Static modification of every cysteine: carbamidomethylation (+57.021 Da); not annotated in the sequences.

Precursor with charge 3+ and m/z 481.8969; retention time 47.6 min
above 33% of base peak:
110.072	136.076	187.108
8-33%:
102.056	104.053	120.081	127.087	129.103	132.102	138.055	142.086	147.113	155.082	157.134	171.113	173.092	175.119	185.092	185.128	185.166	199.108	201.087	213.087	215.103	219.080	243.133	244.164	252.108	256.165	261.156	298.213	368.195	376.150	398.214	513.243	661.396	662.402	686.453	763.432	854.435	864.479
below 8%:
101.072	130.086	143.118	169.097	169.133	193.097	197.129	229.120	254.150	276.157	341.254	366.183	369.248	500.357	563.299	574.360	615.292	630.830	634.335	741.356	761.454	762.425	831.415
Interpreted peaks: {"y(1)": 147.113, "y(2)": 261.156, "y(3)": 398.214, "y(4)": 513.243, "y(6)": 741.356, "y(7)": 854.435, "y(10)++": 615.292, "b(2)": 215.103, "y(1)-H2O": 129.103, "y(1)-NH3": 130.086, "a(2)": 187.108, "PDY internal": 376.150, "Imm-E": 102.056, "Imm-H": 110.072, "Imm-Y": 136.076}
Possible peptides:
1. DVPDYLEVDHNK (confident)
Formula: C63H94N16O23 | Error: +0.8 ppm | Bonds covered: 7 of 11 | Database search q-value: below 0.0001 | Organism: Paracoccus denitrificans | Neutral mass: 1442.669 Da

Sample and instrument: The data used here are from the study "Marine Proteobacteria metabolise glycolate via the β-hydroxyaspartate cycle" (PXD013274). Species of origin: Paracoccus denitrificans PD1222. Recorded for this sample: strain: PD1222; material: cells; time: mid-exponential phase; extract: SDS lysate, tryptic peptides (SP3). Enzyme: trypsin. Analysis was carried out on Q Exactive.